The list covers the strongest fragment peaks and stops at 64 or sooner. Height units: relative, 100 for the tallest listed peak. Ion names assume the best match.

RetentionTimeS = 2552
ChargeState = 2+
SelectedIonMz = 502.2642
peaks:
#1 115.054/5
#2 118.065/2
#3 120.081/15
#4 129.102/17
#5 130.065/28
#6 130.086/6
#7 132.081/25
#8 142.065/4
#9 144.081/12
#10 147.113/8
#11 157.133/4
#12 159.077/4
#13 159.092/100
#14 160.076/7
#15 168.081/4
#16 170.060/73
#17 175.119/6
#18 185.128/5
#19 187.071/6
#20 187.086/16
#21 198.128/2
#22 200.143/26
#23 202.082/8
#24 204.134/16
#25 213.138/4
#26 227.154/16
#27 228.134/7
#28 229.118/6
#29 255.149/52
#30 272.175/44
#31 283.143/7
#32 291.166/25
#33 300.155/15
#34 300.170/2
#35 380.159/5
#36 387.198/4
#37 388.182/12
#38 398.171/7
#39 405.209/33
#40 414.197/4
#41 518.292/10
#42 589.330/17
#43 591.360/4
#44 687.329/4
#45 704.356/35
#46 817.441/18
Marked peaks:
129.102  y(1)-H2O
130.086  y(1)-NH3
147.113  y(1)
157.133  internal AI-CO
159.077  internal DA-CO
159.092  W immonium
185.128  internal AI
187.071  internal DA
202.082  internal NS
204.134  y(2)
228.134  internal IN
229.118  internal LD
272.175  a(2)
291.166  y(3)
300.155  internal LDA
300.170  b(2)
387.198  a(3)
388.182  y(4)-NH3
405.209  y(4)
414.197  internal DAIN
518.292  y(5)
589.330  y(6)
687.329  y(7)-NH3
704.356  y(7)
817.441  y(8)
Plausible peptides:
1. WLDAINSGK | secure, 99%
Error: +0.4 ppm | Intensity explained: 56% | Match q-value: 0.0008 | Cleavage: one end was not made by the enzyme | Residues whose order the peaks leave open: none

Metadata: Source organism: Synechococcus elongatus PCC 7942 = FACHB-805. Sample conditions: strain: PCC 7942; material: isolated thylakoid membranes; genotype: wild type; medium: BG11; treatment: growth light (40 µmol photons m-2 s-1); time: 14 days. The digestion used trypsin. Data acquired on Q Exactive.